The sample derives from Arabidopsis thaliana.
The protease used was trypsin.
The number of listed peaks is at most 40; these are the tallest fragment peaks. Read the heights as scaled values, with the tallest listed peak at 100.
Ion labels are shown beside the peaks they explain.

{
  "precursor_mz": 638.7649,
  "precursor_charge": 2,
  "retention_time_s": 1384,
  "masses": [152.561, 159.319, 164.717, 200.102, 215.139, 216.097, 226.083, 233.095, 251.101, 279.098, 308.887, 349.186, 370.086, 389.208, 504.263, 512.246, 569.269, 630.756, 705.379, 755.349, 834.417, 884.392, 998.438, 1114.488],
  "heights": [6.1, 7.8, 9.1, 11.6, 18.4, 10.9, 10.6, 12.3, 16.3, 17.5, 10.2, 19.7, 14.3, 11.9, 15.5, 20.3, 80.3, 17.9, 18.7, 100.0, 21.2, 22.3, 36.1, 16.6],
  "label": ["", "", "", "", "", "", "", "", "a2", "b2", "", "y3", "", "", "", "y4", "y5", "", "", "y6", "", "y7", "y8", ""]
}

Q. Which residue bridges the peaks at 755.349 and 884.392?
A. A residue mass of 129.043, that of glutamate (E), matches the observed gap of 129.043.

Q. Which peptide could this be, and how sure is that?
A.
* YDNEWGYSSR | 99%

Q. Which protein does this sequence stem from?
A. Glyceraldehyde-3-phosphate dehydrogenase GAPC2, cytosolic (GAPC2, Q9FX54), residues 318 to 327 (other genes whose proteins hold it: 6).